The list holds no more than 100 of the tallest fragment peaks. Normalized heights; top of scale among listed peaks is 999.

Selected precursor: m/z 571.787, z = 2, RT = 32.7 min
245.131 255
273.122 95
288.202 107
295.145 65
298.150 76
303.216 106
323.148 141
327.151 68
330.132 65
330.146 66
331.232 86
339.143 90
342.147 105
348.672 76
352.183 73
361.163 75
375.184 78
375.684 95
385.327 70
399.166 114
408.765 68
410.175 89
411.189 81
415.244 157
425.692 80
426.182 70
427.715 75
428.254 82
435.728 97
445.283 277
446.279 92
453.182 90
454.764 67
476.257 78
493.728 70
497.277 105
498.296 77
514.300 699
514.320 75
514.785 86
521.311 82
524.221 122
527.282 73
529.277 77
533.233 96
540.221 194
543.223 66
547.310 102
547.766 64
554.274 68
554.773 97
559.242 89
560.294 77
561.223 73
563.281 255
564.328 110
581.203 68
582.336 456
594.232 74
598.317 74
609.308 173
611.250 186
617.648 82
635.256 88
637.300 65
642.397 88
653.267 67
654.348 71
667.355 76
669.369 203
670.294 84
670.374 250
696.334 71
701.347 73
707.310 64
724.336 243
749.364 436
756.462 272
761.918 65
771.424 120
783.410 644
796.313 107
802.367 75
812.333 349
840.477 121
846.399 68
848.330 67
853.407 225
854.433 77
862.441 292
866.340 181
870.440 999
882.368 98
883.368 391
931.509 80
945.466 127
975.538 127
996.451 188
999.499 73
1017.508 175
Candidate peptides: {"[Formyl]-PFSNSHNALK": 0.75}
Precursor neutral mass: 1141.559 Da
Annotated peaks: a2 245.13, b2 273.12, HNA internal 323.15, y3 331.23, NSH internal 339.14, b3-H2O 342.15, SHNA internal 410.18, y4-NH3 428.25, y8 2+ 435.73, y4 445.28, NSHN internal 453.18, a5 533.23, b5-H2O 543.22, b5 561.22, y5 582.34, y6 669.37, y7 783.41, b7 812.33, y8-NH3 853.41, b8-NH3 866.34, y8 870.44, b8 883.37, b9 996.45, y9-H2O 999.50, y9 1017.51

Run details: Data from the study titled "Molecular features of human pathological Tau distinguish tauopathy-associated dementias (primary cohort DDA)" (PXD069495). organism=Homo sapiens. Sample conditions: material: cerebral cortex; clinical group: Alzheimer disease; extract: sarkosyl-insoluble fraction. The sample was digested using trypsin. Acquired on timsTOF Pro.